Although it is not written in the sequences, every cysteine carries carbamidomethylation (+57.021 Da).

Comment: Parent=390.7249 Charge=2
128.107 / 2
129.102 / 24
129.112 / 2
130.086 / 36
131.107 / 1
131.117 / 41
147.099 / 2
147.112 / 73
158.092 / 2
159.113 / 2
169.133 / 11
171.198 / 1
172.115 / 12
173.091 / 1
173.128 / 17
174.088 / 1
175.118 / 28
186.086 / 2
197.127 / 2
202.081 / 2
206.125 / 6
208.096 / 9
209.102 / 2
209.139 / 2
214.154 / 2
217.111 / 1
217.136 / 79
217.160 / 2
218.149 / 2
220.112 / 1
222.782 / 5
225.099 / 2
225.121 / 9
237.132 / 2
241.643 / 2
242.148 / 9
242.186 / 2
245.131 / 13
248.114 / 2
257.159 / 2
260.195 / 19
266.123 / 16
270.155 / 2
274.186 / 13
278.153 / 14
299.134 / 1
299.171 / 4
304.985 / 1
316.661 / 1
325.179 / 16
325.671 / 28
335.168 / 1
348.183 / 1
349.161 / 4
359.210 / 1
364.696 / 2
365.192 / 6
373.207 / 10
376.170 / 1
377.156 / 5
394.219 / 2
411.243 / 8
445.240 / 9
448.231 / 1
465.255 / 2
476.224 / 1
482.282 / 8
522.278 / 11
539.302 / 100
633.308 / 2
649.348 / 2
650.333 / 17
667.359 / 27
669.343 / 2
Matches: {"LQGAHVR": "high"}
Precursor mass error: -6.4 ppm
Explained intensity: 41%
Bonds covered: 6 of 6
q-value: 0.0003
Precursor neutral mass: 779.435 Da
Annotated peaks:
ion	m/z
R immonium	129.112
y1-NH3	158.092
y1	175.118
a2	214.154
b2-NH3	225.121
y4++	241.643
b2	242.148
b5-H2O++	245.131
y2-NH3	257.159
internal GAH	266.123
y5++	270.155
y2	274.186
b3	299.171
y6-NH3++	325.671
internal GAHV	365.192
y3-NH3	394.219
y3	411.243
y4-NH3	465.255
y4	482.282
y5-NH3	522.278
y5	539.302
y6-NH3	650.333
y6	667.359

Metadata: The sample is from Mus musculus. Sample details: material: male germ cells; fraction: fraction 2. Protein cleavage by trypsin. Run on Q Exactive HF, fragmented with HCD.